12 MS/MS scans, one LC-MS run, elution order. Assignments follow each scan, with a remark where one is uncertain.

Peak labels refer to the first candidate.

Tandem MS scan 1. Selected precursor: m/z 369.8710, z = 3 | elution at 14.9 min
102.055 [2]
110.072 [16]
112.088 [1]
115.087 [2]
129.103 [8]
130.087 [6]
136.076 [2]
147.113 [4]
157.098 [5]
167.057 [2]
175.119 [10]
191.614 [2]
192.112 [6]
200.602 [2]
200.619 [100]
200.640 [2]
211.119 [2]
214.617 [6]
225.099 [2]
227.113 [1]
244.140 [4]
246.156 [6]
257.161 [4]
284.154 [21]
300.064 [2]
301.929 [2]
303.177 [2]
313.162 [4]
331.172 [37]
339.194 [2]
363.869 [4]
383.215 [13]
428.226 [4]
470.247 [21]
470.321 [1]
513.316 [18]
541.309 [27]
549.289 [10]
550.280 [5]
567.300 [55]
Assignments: 567.300 = y5+, 331.172 = b3+, 541.309 = b5+, 284.154 = y5++, 470.247 = y4+, 513.316 = a5+, 110.072 = H immonium, 383.215 = y3+, 175.119 = y1+, 549.289 = y5-H2O+, 214.617 = b4++, 192.112 = y3++, 246.156 = y2+, 363.869 = p-H2O+++, 244.140 = b2+, 428.226 = b4+, 313.162 = b3-H2O+, 303.177 = a3+, 225.099 = int SH, 112.088 = R-NH3 immonium, 227.113 = b2-NH3+
Top candidate: SRSPLPSHAR
Assignment confidence: 99%
Next best: n/a
Mods: none
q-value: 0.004
Peptide ends: one end was not made by the enzyme

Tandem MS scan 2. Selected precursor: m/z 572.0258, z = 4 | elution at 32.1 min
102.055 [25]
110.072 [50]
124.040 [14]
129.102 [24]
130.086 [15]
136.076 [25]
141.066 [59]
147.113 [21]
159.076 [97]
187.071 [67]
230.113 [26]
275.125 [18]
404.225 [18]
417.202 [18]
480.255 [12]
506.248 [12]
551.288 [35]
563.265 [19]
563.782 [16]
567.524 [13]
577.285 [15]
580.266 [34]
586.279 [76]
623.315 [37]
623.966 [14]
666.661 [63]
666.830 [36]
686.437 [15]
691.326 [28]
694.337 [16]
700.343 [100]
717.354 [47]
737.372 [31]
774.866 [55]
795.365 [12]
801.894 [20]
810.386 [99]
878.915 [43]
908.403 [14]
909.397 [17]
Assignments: 700.343 = y20+++, 810.386 = y15++, 159.076 = a2+, 586.279 = y16+++, 187.071 = b2+, 666.661 = y19+++, 774.866 = y14++, 110.072 = H immonium, 717.354 = y13++, 878.915 = y16++, 623.315 = y11++, 666.830 = y12++, 551.288 = y9++, 230.113 = int TGA, 102.055 = y1-H2O+, 404.225 = y3+, 567.524 = p-H2O++++
Top candidate: GETGALHAN(deam)TSGSPSVREEQRT
Assignment confidence: 99%
Next best: n/a
Mods: deamidation on N9
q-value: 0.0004

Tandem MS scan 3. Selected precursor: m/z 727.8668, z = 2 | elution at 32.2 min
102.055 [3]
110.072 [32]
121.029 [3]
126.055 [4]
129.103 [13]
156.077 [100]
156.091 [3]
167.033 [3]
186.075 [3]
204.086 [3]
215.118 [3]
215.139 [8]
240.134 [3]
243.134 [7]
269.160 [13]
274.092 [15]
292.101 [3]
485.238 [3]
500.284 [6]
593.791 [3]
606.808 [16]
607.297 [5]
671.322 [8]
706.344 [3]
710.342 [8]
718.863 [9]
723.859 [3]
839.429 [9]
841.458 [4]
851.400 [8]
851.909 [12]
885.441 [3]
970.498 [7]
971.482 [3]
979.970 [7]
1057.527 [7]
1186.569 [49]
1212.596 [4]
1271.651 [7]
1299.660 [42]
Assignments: 156.077 = y1+, 1186.569 = b10+, 1299.660 = b11+, 110.072 = H immonium, 606.808 = y10++, 269.160 = y2+, 718.863 = p-H2O++, 671.322 = y11++, 215.139 = a2+, 1057.527 = b9+, 970.498 = b8+, 243.134 = b2+, 1212.596 = y10+, 841.458 = y7+, 102.055 = E immonium, 485.238 = b4+, 593.791 = b10++
Top candidate: LENQETRVSEIH
Assignment confidence: 99%
Next best: n/a
Mods: none
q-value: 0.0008
Peptide ends: one end was not made by the enzyme

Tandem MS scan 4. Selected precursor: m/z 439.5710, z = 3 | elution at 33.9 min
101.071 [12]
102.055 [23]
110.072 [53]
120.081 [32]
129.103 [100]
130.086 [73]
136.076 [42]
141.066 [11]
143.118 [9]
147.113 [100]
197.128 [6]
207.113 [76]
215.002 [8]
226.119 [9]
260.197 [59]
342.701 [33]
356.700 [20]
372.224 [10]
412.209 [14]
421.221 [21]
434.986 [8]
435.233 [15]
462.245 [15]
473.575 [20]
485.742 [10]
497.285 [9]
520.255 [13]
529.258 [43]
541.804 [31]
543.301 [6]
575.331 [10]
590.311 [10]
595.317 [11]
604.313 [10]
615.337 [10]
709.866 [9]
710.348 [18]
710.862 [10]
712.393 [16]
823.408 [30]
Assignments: 129.103 = y1-H2O+, 147.113 = y1+, 207.113 = a2+, 130.086 = y1-NH3+, 260.197 = y2+, 110.072 = H immonium, 529.258 = b9++, 120.081 = F immonium, 541.804 = y9++, 102.055 = E immonium, 421.221 = b7++, 356.700 = b6++, 712.393 = b6+, 462.245 = b4+, 412.209 = b7-H2O++, 520.255 = b9-H2O++, 615.337 = y10++, 575.331 = b5+, 497.285 = y8-H2O++
Top candidate: SFARIHETN(deam)LK
Assignment confidence: 99%
Next best: n/a
Mods: deamidation on N9
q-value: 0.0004

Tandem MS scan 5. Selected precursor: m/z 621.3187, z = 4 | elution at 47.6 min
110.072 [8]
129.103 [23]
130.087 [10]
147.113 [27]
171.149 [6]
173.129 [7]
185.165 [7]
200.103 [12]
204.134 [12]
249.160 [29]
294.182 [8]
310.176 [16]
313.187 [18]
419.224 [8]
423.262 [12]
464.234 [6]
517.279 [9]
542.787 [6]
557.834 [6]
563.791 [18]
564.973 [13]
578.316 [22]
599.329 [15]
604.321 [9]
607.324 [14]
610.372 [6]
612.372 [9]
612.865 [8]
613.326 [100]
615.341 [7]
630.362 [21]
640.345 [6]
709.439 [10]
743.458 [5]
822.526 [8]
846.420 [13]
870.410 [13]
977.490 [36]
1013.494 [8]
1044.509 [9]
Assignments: 147.113 = y1+, 129.103 = y1-H2O+, 630.362 = b5+, 313.187 = int IAQ, 846.420 = y8+, 870.410 = y16++, 130.087 = y1-NH3+, 517.279 = b4+, 464.234 = y4+
Top candidate: KPYQLIAQD(-h2o)NEPEKPVADSETK
Assignment confidence: 20%
Next best: KPYQLIAQDNE(-h2o)PEKPVADSETK (confidence 5%); KPYQLIAQDNEPE(-h2o)KPVADSETK (confidence 5%)

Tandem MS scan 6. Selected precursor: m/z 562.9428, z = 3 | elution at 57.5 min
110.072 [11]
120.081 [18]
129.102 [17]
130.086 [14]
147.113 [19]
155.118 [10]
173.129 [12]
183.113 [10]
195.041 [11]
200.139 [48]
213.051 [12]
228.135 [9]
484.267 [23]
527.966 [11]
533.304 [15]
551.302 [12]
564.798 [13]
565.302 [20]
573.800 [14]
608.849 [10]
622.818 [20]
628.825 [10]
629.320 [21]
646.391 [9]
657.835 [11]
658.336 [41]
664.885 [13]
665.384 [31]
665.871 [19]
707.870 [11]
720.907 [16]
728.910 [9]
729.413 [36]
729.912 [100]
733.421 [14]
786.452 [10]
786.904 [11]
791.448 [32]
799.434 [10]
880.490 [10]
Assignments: 629.320 = y10-NH3++, 147.113 = y1+, 120.081 = F immonium, 129.102 = y1-H2O+, 533.304 = y4+, 573.800 = y9++, 130.086 = y1-NH3+, 733.421 = y6+, 564.798 = y9-H2O++, 213.051 = b2+, 195.041 = b2-H2O+, 110.072 = H immonium, 628.825 = y10-H2O++, 880.490 = y7+, 646.391 = y5+
Top candidate: DN(-nh3)SIQHEFSLTREK
Assignment confidence: 35%
Next best: DNSIQ(-nh3)HEFSLTREK (confidence 35%)

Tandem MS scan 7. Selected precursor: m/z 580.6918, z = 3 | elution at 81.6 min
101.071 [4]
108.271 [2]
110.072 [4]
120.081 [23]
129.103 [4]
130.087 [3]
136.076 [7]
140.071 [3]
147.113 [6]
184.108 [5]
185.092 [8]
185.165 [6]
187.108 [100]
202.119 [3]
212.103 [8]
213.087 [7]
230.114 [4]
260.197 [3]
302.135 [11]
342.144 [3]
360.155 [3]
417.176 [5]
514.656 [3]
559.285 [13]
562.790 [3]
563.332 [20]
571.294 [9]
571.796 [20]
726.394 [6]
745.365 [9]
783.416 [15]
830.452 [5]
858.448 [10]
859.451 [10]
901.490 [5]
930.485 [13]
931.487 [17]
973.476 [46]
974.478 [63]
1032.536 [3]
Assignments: 147.113 = y1+, 129.103 = y1-H2O+, 110.072 = H immonium, 514.656 = y14+++, 260.197 = y2+, 130.087 = y1-NH3+
Top candidate: PTHGDIIRLAPPLVIK
Assignment confidence: 45%
Next best: n/a

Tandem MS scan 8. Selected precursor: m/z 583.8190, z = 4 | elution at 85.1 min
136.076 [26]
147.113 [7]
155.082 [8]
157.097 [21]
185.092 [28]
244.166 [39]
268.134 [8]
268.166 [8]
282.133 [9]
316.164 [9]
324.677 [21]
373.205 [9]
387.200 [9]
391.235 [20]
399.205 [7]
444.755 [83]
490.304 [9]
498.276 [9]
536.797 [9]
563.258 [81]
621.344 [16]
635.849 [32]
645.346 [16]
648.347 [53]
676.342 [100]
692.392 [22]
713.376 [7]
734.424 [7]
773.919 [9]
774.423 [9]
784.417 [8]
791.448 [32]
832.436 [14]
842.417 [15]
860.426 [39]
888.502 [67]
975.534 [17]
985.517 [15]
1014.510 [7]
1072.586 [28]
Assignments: 635.849 = b11++, 136.076 = Y immonium, 692.392 = b12++, 774.423 = b13++ M+1, 773.919 = b13++, 784.417 = y7+, 147.113 = y1+, 713.376 = y6+
Top candidate: SRNNILRTSLDLYANVIHCK isolated at M+2
Assignment confidence: 90%
Next best: n/a
Mods: none
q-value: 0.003

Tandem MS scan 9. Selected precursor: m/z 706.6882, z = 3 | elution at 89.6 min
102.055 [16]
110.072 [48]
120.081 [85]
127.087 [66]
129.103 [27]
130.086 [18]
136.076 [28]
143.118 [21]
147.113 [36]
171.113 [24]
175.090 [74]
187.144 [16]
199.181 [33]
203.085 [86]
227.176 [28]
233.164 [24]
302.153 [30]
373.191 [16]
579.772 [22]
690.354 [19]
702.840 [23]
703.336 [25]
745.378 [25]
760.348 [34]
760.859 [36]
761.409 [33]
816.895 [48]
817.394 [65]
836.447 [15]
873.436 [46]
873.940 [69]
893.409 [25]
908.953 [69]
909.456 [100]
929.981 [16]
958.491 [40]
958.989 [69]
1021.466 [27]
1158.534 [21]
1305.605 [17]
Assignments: 909.456 = b16++, 203.085 = b2+, 120.081 = F immonium, 175.090 = a2+, 958.989 = y17++ M+1, 908.953 = y16++, 873.940 = y15++ M+1, 817.394 = y14++ M+1, 110.072 = H immonium, 816.895 = y14++, 873.436 = y15++, 958.491 = y17++, 147.113 = y1+, 760.348 = y13++, 199.181 = int LI-CO, 302.153 = b3+, 227.176 = int LI, 136.076 = Y immonium, 129.103 = y1-H2O+, 1021.466 = y9+, 893.409 = y8+, 703.336 = y12++ M+1, 171.113 = int VA, 702.840 = y12++, 579.772 = y10++, 1158.534 = y10+, 143.118 = int VA-CO, 130.086 = y1-NH3+, 1305.605 = y11+, 373.191 = b4+, 102.055 = E immonium
Top candidate: AMVALIDVFHQYSGREGD(-h2o)K
Assignment confidence: 60%
Next best: AMVALIDVFHQYSGRE(-h2o)GDK (confidence 15%); AMVALIDVFHQYS(-h2o)GREGDK (confidence 15%)

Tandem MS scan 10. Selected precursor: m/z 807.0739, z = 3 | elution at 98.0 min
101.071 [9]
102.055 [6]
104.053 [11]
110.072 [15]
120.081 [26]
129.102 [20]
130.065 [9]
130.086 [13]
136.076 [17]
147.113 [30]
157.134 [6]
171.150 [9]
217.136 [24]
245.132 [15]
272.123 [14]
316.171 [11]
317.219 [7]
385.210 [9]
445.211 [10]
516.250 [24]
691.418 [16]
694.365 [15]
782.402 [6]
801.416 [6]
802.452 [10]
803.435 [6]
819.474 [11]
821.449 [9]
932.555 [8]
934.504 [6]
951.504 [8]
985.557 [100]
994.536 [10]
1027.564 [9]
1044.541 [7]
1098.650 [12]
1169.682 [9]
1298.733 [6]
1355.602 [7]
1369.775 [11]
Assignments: 147.113 = y1+, 120.081 = F immonium, 129.102 = y1-H2O+, 691.418 = y7+, 110.072 = H immonium, 130.086 = y1-NH3+, 104.053 = M immonium, 819.474 = y8+, 802.452 = y8-NH3+, 171.150 = a2+, 101.071 = Q immonium, 932.555 = y9+, 951.504 = b9+, 317.219 = y3+, 1355.602 = b13+, 102.055 = E immonium
Top candidate: VVGIHM(ox)QGIGCDEMLQGFAVAVK isolated at M+1
Assignment confidence: 80%
Next best: VVGIH(ox)MQGIGCDEMLQGFAVAVK isolated at M+1 (confidence 10%)

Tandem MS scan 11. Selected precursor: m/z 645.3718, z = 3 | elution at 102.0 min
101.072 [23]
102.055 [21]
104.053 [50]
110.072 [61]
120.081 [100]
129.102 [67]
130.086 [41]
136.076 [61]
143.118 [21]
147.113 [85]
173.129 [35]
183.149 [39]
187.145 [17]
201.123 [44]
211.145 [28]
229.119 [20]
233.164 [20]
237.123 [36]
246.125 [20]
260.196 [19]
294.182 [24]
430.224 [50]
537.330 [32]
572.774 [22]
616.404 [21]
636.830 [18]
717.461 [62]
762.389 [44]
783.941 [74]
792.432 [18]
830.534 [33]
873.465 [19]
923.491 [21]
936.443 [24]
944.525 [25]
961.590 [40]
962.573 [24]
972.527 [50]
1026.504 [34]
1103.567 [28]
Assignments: 147.113 = y1+, 129.102 = y1-H2O+, 136.076 = Y immonium, 972.527 = b9+, 430.224 = b8++, 104.053 = M immonium, 762.389 = b7+, 130.086 = y1-NH3+, 830.534 = y8+, 1103.567 = b10+, 944.525 = a9+, 616.404 = y6+, 260.196 = y2+
Top candidate: LNRAGYSPIMLTALATLK isolated at M+1
Assignment confidence: 90%
Next best: n/a
Mods: none
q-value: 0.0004

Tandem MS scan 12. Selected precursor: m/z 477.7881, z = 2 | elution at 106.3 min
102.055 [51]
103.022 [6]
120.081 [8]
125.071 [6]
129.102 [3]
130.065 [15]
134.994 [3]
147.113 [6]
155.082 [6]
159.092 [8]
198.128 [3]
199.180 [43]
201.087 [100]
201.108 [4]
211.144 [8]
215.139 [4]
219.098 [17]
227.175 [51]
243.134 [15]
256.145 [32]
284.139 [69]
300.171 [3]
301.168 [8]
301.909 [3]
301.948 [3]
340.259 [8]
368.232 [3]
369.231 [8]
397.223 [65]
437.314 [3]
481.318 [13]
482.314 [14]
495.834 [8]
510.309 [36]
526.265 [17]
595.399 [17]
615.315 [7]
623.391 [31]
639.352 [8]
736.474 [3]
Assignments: 201.087 = y2-H2O+, 397.223 = int LPW, 102.055 = E immonium, 227.175 = b2+, 199.180 = a2+, 510.309 = int LLPW, 623.391 = b5+, 595.399 = a5+, 219.098 = y2+, 526.265 = int PWLE, 159.092 = W immonium, 340.259 = b3+, 615.315 = y5+, 736.474 = b6+, 437.314 = b4+
Top candidate: LLLPWLEA
Assignment confidence: 95%
Next best: n/a
Mods: none
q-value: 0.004
Peptide ends: one end was not made by the enzyme

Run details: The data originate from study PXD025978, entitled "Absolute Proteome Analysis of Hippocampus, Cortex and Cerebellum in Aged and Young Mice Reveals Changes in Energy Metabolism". organism=Mus musculus. Conditions of this sample: strain: C57BL/10J; extract: SDS lysate, MED FASP LysC and trypsin digest. The digesting enzyme was trypsin. Instrument: Q Exactive HF (fragmentation by HCD).